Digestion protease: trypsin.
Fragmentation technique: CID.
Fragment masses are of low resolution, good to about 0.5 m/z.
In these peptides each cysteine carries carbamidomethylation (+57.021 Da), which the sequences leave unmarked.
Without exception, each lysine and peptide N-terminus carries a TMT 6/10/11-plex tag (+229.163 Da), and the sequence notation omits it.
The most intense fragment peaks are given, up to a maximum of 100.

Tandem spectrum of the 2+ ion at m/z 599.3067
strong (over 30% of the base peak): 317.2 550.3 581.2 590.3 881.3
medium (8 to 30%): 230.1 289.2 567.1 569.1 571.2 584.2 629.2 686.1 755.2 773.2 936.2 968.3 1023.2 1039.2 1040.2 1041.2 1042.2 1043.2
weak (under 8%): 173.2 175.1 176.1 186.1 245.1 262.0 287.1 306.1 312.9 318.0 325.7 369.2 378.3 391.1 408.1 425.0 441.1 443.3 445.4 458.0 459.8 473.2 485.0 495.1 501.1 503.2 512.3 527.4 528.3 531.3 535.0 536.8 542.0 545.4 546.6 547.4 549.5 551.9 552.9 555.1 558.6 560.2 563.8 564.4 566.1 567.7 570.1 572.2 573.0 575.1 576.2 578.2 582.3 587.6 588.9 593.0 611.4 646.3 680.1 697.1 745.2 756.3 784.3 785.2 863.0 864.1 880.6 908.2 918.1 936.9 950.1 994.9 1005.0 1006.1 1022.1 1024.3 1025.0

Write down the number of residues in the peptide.
Its length is 9 residues.

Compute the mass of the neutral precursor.
Using (m/z − 1.00728) × 2, the mass is 1196.599 Da.

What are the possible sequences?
{"SPSQGSYSR": 0.99}

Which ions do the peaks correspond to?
{"y1": 175.1, "y2-17": 245.1, "a1": 289.2, "b1": 317.2, "y3-17": 408.1, "y3": 425.0, "y8(2+)": 441.1, "y4-17": 495.1, "b3": 501.1, "y5": 569.1, "y5 iso1": 570.1, "parent-18(2+)": 590.3, "b4": 629.2, "b5": 686.1, "y6": 697.1, "b6-18": 755.2, "b6": 773.2, "y7": 784.3, "y7 iso1": 785.2, "y8": 881.3, "b7-18": 918.1, "b7": 936.2, "b8-17": 1006.1, "b8": 1023.2, "b8 iso1": 1024.3}

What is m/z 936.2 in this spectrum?
The ion at m/z 936.2 is b7, corresponding to the first 7 residues (SPSQGSY), charge 1+.

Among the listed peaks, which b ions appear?
b1, b3, b4, b5, b6, b7 and b8.

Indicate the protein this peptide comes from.
Pleckstrin homology domain-containing family A member 6 (Plekha6, Q7TQG1), residues 459 to 467.

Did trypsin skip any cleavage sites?
The peptide contains none.